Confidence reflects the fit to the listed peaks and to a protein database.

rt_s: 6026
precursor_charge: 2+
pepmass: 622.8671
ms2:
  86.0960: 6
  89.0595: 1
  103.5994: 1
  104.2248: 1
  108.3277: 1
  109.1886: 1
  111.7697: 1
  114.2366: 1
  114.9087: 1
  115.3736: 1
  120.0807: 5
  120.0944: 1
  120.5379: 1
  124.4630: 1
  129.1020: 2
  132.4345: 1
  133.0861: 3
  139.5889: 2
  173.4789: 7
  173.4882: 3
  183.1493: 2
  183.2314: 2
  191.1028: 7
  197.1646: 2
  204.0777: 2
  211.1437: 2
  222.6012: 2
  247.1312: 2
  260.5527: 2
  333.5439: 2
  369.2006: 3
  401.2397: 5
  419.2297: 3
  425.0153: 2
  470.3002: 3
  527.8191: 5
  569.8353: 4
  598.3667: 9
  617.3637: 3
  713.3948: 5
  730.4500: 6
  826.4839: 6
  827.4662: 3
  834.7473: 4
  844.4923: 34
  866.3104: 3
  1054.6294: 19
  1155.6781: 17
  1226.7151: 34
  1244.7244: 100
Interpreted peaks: 191.10 (y2) | 401.24 (y4) | 470.30 (b4) | 617.36 (b5) | 730.45 (b6) | 844.49 (b7) | 1054.63 (b9) | 527.82 (b9^2) | 1155.68 (b10) | 826.48 (b7-H2O) | 827.47 (b7-NH3) | 569.84 (b10-NH3^2) | 1244.72 (parent) | 86.10 (immonium L/I) | 120.08 (immonium F)
Ranked matches: {"KILDFLNPLTA": "secure"}
Modifications: none; Chemical formula: C59H97N13O16; Mass error: +1.6 ppm; Matched intensity: 66%; Source protein: Protein DOP1B (DOP1B, Q9Y3R5); Neutral mass: 1243.720 Da; Residues the ladder does not order: K1-D4, P8-L9

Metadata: Organism of origin: Homo sapiens. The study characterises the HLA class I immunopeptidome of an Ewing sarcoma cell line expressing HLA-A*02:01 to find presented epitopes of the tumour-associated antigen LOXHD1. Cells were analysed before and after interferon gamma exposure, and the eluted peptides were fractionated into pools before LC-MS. The samples were not digested with a protease. Measured on Orbitrap Fusion.